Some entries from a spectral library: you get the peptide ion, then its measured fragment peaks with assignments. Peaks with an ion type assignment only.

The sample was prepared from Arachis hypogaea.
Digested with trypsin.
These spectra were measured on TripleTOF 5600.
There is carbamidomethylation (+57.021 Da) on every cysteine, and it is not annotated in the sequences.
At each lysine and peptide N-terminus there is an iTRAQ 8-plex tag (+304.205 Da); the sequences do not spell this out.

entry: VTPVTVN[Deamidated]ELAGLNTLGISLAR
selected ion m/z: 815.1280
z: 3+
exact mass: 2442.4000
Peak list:
1145.651,100 <b8>
404.273,75 <b1>
616.375,69 <y6>
505.322,56 <b2>
944.554,46 <y9>
1016.607,46 <b7>
1114.648,43 <y11>
446.270,40 <y4>
245.075,35 <int(N[Deamidated]E)>
316.148,34 <int(TVN[Deamidated])>
701.443,33 <b4>
175.117,32 <y1>
901.573,31 <b6>
1185.681,29 <y12>
784.502,25 <b5-H2O>
729.463,25 <y7>
1258.722,24 <b9>
802.508,23 <b5>
1057.634,22 <y10>
830.505,22 <y8>
1097.640,20 <y11-NH3>
487.321,17 <b2-H2O>
927.513,17 <y9-NH3>
358.160,14 <int(N[Deamidated]EL)>
END
Confidence: 99%

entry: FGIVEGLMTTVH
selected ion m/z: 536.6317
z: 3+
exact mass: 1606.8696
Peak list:
509.303,100 <b2>
156.075,49 <y1>
622.382,37 <b3>
452.277,31 <b1>
594.387,20 <a3>
110.070,18 <Imm-H>
255.144,15 <y2>
457.246,10 <y4>
721.458,10 <b4>
424.283,7 <a1>
907.524,6 <b6>
356.194,6 <y3>
104.051,6 <Imm-M>
229.117,5 <int(VE)>
758.378,5 <y7>
187.070,5 <int(EG)>
201.122,5 <int(TV)>
588.287,4 <y5>
233.096,3 <int(MT)>
481.303,3 <a2>
693.466,3 <a4>
570.278,2 <y5-H2O>
END
Confidence: 99%